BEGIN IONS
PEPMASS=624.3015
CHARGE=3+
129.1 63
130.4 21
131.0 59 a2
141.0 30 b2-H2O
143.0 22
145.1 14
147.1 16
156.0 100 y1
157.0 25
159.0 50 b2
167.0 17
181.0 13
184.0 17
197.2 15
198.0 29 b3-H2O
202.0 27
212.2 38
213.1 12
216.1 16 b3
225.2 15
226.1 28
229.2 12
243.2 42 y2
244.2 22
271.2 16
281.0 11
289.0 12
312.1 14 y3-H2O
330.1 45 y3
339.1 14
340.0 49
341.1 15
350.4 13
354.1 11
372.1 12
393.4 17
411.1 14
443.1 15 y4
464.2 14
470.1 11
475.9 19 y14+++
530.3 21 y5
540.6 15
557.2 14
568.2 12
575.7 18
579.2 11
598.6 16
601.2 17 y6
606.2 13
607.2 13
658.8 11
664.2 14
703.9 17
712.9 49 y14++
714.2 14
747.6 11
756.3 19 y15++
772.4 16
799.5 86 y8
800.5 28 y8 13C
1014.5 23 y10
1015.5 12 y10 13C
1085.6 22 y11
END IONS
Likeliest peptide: ASGGSSPNQASKPTASLSSH, secure
Mods: none; Elemental formula: C75H123N25O31; Error: +0.5 ppm; Cleavages seen: 13 of 19; From protein: Synapsin-3 (Syn3, O70441); Position in protein: 489-508; Organism: Rattus norvegicus; Order not shown by the fragments: A1-S2, G4-S5, P7-Q9, S11-K12, P13-T14

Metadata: The sample material stems from Rattus norvegicus. Conditions of this sample: material: cortical neuron lysate; time: 7 days in vitro; extract: GST-14-3-3 epsilon pull-down. Proteolysis was carried out with trypsin. Measured on Orbitrap Fusion. MS2 resolution: low (0.5 m/z tolerance).